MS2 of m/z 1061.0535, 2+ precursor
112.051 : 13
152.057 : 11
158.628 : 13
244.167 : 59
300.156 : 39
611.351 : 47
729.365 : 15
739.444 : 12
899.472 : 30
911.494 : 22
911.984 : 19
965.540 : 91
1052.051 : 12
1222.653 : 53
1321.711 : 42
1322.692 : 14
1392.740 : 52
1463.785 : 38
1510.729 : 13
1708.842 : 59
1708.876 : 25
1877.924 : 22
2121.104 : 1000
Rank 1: GEILGGMAAVEQPEKPAAQPK
Reliability: confident
Other candidates: n/a
Modifications: none
Theoretical neutral mass: 2120.0936 Da
Intensity explained: 92%
Backbone bonds with an ion: 10 of 20
Protein match: Small ribosomal subunit protein uS3 (rpsC, P0A7V5)
Position in protein: 205-225
Precursor neutral mass: 2120.092 Da
Annotation:
| m/z | ion |
|---|---|
| 244.17 | y2 |
| 300.16 | b3 |
| 611.35 | y6 |
| 729.37 | b8 |
| 739.44 | y7 |
| 899.47 | b10 |
| 911.49 | y18++ |
| 965.54 | y9 |
| 1052.05 | parent-H2O++ |
| 1222.65 | y11 |
| 1321.71 | y12 |
| 1392.74 | y13 |
| 1463.79 | y14 |
| 1510.73 | b15 |
| 1708.88 | y17 |
| 1877.92 | b19 |
| 2121.10 | parent |

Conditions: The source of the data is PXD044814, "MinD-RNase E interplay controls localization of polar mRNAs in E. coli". The sample under study is from Escherichia coli. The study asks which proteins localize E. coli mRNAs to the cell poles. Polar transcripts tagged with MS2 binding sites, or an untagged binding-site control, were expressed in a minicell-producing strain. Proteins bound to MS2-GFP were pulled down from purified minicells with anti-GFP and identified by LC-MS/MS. Recorded for this sample: strain: chi1488 (minicell-producing); material: minicells (cell poles); extract: anti-GFP pull-down of MS2-GFP-bound RNA, on-bead tryptic digest. Peptides were produced with trypsin as the protease. Measurements were performed with Q Exactive Plus as the instrument. Multiply charged fragments may be listed at their singly charged m/z, since the data were charge-deconvoluted.